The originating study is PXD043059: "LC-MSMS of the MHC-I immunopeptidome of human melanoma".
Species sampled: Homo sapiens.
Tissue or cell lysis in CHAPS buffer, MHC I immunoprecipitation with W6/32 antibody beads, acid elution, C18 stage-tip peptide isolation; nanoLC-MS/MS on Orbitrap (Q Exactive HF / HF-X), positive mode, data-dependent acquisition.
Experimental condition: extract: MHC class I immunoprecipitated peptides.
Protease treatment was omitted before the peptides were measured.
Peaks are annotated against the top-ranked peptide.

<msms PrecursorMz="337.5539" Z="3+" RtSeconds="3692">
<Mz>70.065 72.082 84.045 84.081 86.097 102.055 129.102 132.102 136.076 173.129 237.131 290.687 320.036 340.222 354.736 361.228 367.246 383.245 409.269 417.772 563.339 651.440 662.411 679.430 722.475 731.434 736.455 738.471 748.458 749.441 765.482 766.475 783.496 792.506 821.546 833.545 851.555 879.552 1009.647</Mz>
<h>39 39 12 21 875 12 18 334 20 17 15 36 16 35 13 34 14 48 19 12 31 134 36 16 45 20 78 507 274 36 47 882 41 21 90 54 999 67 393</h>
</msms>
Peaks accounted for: [(132.102, "y1 +L"), (290.687, "b5^2"), (679.430, "b6 +V"), (340.222, "b6^2"), (766.475, "b7 +S"), (879.552, "b8 +I"), (409.269, "b3-NH3"), (563.339, "b5-NH3"), (662.411, "b6-NH3"), (748.458, "b7-H2O"), (749.441, "b7-NH3"), (651.440, "a6"), (738.471, "a7"), (851.555, "a8"), (367.246, "int(LRP)"), (70.065, "immonium P"), (72.082, "immonium V"), (86.097, "immonium L/I")]
Peptide: RLRPGVSIL
Match confidence: 90%
Next best: GRRIPVSLL [10%]
PTMs: none; Bond coverage: 4 of 8; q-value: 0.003; Protein: Probable ATP-dependent RNA helicase DDX10 (DDX10, Q13206); Location: 335-343; Organism: Homo sapiens; Measured neutral mass: 1009.640 Da